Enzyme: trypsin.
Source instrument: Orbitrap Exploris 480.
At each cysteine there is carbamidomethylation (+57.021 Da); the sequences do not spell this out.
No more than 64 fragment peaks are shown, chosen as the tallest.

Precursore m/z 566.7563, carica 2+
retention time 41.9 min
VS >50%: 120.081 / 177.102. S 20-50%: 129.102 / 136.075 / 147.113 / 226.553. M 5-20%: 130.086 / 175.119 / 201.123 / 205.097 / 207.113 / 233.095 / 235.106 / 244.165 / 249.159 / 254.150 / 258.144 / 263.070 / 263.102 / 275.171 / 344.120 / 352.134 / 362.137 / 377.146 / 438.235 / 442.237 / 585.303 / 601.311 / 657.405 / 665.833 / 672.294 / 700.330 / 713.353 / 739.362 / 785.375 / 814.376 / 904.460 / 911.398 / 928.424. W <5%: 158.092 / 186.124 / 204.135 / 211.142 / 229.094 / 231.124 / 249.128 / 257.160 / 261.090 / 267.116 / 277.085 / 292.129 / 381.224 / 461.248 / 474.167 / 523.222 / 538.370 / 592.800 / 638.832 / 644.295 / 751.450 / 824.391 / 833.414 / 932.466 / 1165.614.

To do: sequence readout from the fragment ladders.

The neutral mass calculated from the precursor m/z 566.7563 and charge 2+ is 1131.498 Da.

y series (read from the C-terminus; start 19.018, water plus a proton):
y1 147.113: +128.095 = K
y2 275.171: +128.058 = Q
y3 438.235: +163.064 = Y
y4 585.303: +147.068 = F
y5 700.330: +115.027 = D
y6 814.376: +114.046 = N
y7 928.424: +114.048 = N
Last y ion to whole peptide (MH+): 204.08 = perhaps F + G (order unknown)

What the steps support is [gap 204.08]NNDFYQK; they leave the rest open.

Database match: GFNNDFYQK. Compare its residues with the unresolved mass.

GF weighs 204.090, for the gap of 204.08.
Whole peptide: calculated 1131.499 Da, measured 1131.498.

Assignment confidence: 0.99
What each peak is: [(120.081, "immonium F"), (129.102, "y1-H2O"), (130.086, "y1-NH3"), (136.075, "immonium Y"), (147.113, "y1"), (177.102, "a2"), (205.097, "b2"), (229.094, "int(NN)"), (235.106, "int(DF-CO)"), (257.160, "y2-H2O"), (258.144, "y2-NH3"), (263.102, "int(DF)"), (275.171, "y2"), (292.129, "int(YQ)"), (344.120, "int(NND)"), (377.146, "int(NDF)"), (438.235, "y3"), (585.303, "y4"), (700.330, "y5"), (814.376, "y6"), (911.398, "y7-NH3"), (928.424, "y7")]